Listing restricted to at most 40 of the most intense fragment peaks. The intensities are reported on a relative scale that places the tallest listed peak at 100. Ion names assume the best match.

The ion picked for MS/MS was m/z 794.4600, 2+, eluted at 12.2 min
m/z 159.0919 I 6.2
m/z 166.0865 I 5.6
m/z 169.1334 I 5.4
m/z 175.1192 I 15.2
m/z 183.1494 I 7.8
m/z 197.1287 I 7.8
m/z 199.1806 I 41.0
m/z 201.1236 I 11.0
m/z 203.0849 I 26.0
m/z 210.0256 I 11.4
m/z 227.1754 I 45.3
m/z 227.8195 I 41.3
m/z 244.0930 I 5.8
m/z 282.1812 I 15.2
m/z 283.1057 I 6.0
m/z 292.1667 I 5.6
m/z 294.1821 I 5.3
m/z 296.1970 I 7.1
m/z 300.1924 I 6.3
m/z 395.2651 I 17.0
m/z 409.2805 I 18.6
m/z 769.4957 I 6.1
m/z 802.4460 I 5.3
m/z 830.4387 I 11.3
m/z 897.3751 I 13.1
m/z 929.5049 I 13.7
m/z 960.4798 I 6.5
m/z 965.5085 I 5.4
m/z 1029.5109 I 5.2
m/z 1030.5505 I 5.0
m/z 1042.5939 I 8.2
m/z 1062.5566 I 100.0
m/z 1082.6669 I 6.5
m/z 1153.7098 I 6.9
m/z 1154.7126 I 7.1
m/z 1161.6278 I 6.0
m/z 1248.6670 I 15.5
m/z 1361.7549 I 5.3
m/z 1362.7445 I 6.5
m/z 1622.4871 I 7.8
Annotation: 1062.56 = y9; 227.18 = b2; 199.18 = a2; 409.28 = b4-H2O; 1248.67 = y11; 175.12 = y1; 282.18 = ISV-H2O internal; 201.12 = IS internal; 197.13 = VP internal; 300.19 = ISV internal; 1161.63 = y10; 965.51 = y8; 169.13 = VP-CO internal; 1361.75 = y12; 802.45 = y7
Match: IIISVPYGLTQVER - confident, 99%
Modified residues: none
Theoretical neutral mass: 1586.9032 Da
Share of listed intensity explained: 55%
Bond coverage: 7 of 13
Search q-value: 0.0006
Residues whose order the peaks leave open: G8-E13

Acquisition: Enzymatic digestion was performed using trypsin. Instrument of acquisition: Orbitrap Exploris 240.